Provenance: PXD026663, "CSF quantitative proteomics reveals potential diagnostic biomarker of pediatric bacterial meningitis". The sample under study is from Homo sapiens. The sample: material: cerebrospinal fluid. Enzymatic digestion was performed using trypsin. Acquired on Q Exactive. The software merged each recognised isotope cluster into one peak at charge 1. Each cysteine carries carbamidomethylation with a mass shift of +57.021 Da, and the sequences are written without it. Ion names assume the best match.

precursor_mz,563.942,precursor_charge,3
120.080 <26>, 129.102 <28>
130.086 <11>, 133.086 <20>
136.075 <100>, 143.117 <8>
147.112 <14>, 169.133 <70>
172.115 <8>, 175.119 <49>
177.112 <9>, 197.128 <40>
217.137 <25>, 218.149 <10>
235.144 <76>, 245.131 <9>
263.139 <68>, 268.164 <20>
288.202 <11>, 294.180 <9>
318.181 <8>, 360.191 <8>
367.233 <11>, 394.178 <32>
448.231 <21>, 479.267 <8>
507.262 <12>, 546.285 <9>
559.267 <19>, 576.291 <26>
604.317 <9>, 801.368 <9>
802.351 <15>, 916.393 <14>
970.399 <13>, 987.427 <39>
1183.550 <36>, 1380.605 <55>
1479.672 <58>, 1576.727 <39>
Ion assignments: 175.119 (y(1) +R), 288.202 (y(2) +I), 448.231 (y(3) +C), 576.291 (y(4) +Q), 916.393 (y(7) +D[-18.0106]QD), 987.427 (y(8) +A), 1183.550 (y(10) +PV), 263.139 (b(2) +YV), 394.178 (b(3) +M), 507.262 (b(4) +L), 604.317 (b(5) +P), 559.267 (y(4)-17), 801.368 (y(6)-18), 802.351 (y(6)-17), 970.399 (y(8)-17), 245.131 (b(2)-18), 235.144 (a(2)), 479.267 (a(4)), 169.133 (internal-PV-28), 197.128 (internal-PV), 268.164 (internal-PVA), 136.075 (imm. Y)
Putative peptide: YVMLPVAD[-18.0106]QDQCIR [75%]; else YVMLPVADQD[-18.0106]QCIR [10%]
Positional isomers that this scan does not fully resolve.
Protein match: Haptoglobin (HP, P00738)
Residues: 298-311